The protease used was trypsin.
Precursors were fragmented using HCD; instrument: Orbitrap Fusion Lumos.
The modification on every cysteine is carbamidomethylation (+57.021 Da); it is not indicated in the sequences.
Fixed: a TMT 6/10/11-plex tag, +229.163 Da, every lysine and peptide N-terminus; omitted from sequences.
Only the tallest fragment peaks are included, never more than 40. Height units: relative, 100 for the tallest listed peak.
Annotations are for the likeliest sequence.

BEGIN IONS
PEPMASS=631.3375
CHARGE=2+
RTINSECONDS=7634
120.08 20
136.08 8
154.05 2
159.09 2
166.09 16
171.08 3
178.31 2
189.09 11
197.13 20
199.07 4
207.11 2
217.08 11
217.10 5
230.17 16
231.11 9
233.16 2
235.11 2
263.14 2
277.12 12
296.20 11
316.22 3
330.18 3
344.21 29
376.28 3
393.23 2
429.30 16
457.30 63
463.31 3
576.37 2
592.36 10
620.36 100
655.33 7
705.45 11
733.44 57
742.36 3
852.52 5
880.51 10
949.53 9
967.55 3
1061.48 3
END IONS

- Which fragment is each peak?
  120.08 = immonium F, 136.08 = immonium Y, 166.09 = y1+, 189.09 = internal-SE-CO, 199.07 = internal-SE-H2O, 207.11 = internal-FS-CO, 217.08 = internal-SE, 217.10 = internal-FS-H2O, 230.17 = intact tag, 235.11 = internal-FS, 277.12 = y2-H2O+, 316.22 = a1+, 344.21 = b1+, 429.30 = a2+, 457.30 = b2+, 592.36 = a3+, 620.36 = b3+, 705.45 = a4+, 733.44 = b4+, 852.52 = a5+, 880.51 = b5+, 949.53 = b6-H2O+, 967.55 = b6+

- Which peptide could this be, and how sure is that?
  NIYLFSEF
Reliability: 0.99
Alternative assignments: none close

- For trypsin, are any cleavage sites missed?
  It has none.

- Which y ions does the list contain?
  y1.